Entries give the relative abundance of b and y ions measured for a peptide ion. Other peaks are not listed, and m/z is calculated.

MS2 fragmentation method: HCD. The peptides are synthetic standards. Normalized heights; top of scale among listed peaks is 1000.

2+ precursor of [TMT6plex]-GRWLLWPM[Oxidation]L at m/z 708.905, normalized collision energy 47
132.1019; 69 <y1>
279.1373; 483 <y2>
287.1917; 207 <b1>
371.7317; 724 <b4 2+>
376.1901; 310 <y3>
428.2737; 517 <b5 2+>
443.2928; 1000 <b2>
521.3134; 241 <b6 2+>
569.8398; 86 <b7 2+>
629.3721; 362 <b3>
742.4562; 689 <b4>
855.5402; 604 <b5>
1041.6195; 86 <b6>

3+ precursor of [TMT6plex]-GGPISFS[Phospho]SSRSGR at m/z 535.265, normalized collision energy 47
175.1190; 210 <y1>
232.1404; 30 <y2>
281.6564; 20 <y5 2+>
287.1917; 60 <b1>
319.1725; 90 <y3>
325.1725; 30 <y6 2+>
344.2131; 1000 <b2>
441.2659; 60 <b3>
554.3500; 110 <b4>
641.3820; 50 <b5>

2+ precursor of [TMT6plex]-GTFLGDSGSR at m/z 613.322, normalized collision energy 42
175.1190; 320 <y1>
262.1510; 30 <y2>
287.1917; 120 <b1>
319.1725; 50 <y3>
388.2393; 180 <b2>
406.2045; 1000 <y4>
521.2314; 20 <y5>
535.3077; 260 <b3>
578.2529; 40 <y6>
648.3918; 90 <b4>
691.3369; 30 <y7>
705.4133; 60 <b5>
820.4402; 160 <b6>
838.4053; 30 <y8>
907.4723; 20 <b7>
939.4531; 10 <y9>
964.4937; 20 <b8>

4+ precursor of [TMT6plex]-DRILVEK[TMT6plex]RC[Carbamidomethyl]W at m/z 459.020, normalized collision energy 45
205.0972; 110 <y1>
251.1528; 1000 <b2 2+>
307.6948; 160 <b3 2+>
345.1971; 670 <b1>
364.2368; 390 <b4 2+>
365.1278; 140 <y2>
413.7710; 230 <b5 2+>
438.2833; 280 <b7 3+>
439.7470; 270 <y4 2+>
478.2923; 330 <b6 2+>
490.3170; 60 <b8 3+>
496.9605; 150 <y9 3+>
501.2982; 70 <b2>
504.2683; 100 <y5 2+>
521.2289; 60 <y3>
553.8026; 310 <y6 2+>
610.3446; 190 <y7 2+>
614.3823; 30 <b3>
656.9213; 50 <b7 2+>
666.8866; 110 <y8 2+>
727.4664; 50 <b4>
878.4868; 30 <y4>
955.5774; 50 <b6>

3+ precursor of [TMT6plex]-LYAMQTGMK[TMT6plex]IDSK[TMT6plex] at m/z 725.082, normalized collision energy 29
343.2543; 818 <b1>
376.2757; 545 <y1>
463.3078; 1000 <y2>
506.3176; 364 <b2>
524.8420; 91 <y5 2+>
577.3547; 409 <b3>
590.3622; 45 <y6 2+>
618.8729; 227 <y7 2+>
669.3968; 136 <y8 2+>
691.4188; 227 <y4>
708.3952; 273 <b4>
733.4261; 182 <y9 2+>
741.9143; 318 <b9 2+>
798.4563; 91 <b10 2+>
798.9463; 227 <y10 2+>
834.4648; 227 <y11 2+>
836.4538; 182 <b5>
855.9698; 545 <b11 2+>
915.9965; 409 <y12 2+>
937.5015; 91 <b6>
994.5229; 136 <b7>
1048.6766; 91 <y5>
1125.5634; 45 <b8>
1236.7386; 91 <y7>

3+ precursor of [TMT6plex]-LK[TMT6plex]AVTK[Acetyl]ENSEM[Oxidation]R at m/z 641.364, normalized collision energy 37
175.1190; 740 <y1>
322.1544; 140 <y2>
343.2543; 280 <b1>
350.7597; 390 <b2 2+>
386.2783; 810 <b3 2+>
435.8125; 1000 <b4 2+>
486.3363; 450 <b5 2+>
571.3891; 650 <b6 2+>
635.9104; 780 <b7 2+>
692.9318; 720 <b8 2+>
736.4479; 400 <b9 2+>
771.5493; 120 <b3>
800.9692; 490 <b10 2+>
870.6177; 120 <b4>
1052.4677; 70 <y8>

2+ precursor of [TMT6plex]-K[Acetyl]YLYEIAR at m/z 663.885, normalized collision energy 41
175.1190; 1000 <y1>
246.1561; 170 <y2>
359.2401; 340 <y3>
400.2757; 630 <b1>
488.2827; 50 <y4>
563.3391; 530 <b2>
651.3461; 90 <y5>
676.4232; 510 <b3>
764.4301; 90 <y6>
839.4865; 230 <b4>
927.4935; 130 <y7>
968.5291; 260 <b5>
1081.6132; 30 <b6>

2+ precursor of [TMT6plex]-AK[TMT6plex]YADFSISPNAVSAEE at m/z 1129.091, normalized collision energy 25
277.1030; 30 <y2>
301.2073; 10 <b1>
348.1401; 10 <y3>
435.1722; 50 <y4>
534.2406; 50 <y5>
605.2777; 30 <y6>
658.4652; 20 <b2>
677.8922; 100 <b8 2+>
721.4082; 210 <b9 2+>
769.9346; 10 <b10 2+>
816.3734; 290 <y8>
821.5286; 20 <b3>
826.9561; 150 <b11 2+>
862.4746; 640 <b12 2+>
892.5657; 30 <b4>
903.4054; 170 <y9>
912.0088; 1000 <b13 2+>
955.5248; 330 <b14 2+>
991.0434; 170 <b15 2+>
1007.5926; 160 <b5>
1016.4895; 10 <y10>
1055.5647; 400 <b16 2+>
1103.5215; 20 <y11>
1154.6610; 50 <b6>
1241.6930; 30 <b7>
1250.5900; 30 <y12>
1354.7771; 130 <b8>
1441.8091; 120 <b9>

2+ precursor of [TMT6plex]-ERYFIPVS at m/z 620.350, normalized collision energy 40
106.0499; 30 <y1>
205.1183; 110 <y2>
302.1711; 370 <y3>
359.2128; 70 <b1>
413.2265; 840 <b4 2+>
469.7685; 430 <b5 2+>
518.2949; 1000 <b6 2+>
567.8291; 150 <b7 2+>
825.4457; 430 <b4>
881.4880; 30 <y7>
938.5297; 290 <b5>

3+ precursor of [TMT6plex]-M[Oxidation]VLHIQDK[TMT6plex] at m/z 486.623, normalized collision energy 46
246.1550; 10 <y2 2+>
363.7121; 40 <b4 2+>
376.2757; 1000 <y1>
377.2056; 500 <b1>
435.2558; 50 <y5 2+>
476.2740; 680 <b2>
491.3027; 560 <y2>
589.3581; 420 <b3>
619.3613; 720 <y3>
726.4170; 40 <b4>
732.4453; 280 <y4>
869.5042; 30 <y5>

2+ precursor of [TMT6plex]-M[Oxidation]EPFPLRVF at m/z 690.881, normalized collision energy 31
506.2482; 222 <b2>
558.8073; 333 <b7 2+>
608.3415; 111 <b8 2+>
631.3926; 222 <y5>
750.3694; 333 <b4>
875.5138; 1000 <y7>
1004.5564; 222 <y8>